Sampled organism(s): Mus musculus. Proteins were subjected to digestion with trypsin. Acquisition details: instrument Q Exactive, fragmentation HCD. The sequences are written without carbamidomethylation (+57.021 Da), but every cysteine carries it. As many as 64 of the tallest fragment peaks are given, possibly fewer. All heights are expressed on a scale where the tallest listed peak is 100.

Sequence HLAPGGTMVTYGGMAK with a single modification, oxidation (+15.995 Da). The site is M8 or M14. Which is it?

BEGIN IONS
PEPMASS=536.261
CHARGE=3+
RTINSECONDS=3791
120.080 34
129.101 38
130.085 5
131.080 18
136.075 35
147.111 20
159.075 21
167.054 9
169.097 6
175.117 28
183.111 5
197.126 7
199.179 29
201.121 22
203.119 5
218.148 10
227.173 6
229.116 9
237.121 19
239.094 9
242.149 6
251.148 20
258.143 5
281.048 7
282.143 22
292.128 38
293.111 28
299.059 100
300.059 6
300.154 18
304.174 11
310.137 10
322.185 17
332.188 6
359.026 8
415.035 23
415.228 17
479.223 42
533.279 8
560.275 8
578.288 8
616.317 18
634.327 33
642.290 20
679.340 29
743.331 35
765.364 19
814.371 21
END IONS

It sits on M14: HLAPGGTMVTYGGM[Oxidation]AK. There is a fit between y5 at 479.223, y6 at 642.290 and y7 at 743.331 and M14, and none between y5 at 479.223, y6 at 642.290 and y7 at 743.331 and M8.

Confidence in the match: 99%
Assignments:
y1-H2O 129.101
y1-NH3 130.085
imm. Y 136.075
y1 147.111
y2-NH3 201.121
y2 218.148
b2 251.148
b3-H2O 304.174
b3 322.185
y5-CH4SO 415.228
y5 479.223
b6 533.279
y6-CH4SO 578.288
b7-H2O 616.317
b7 634.327
y6 642.290
y7-CH4SO 679.340
y7 743.331
b8 765.364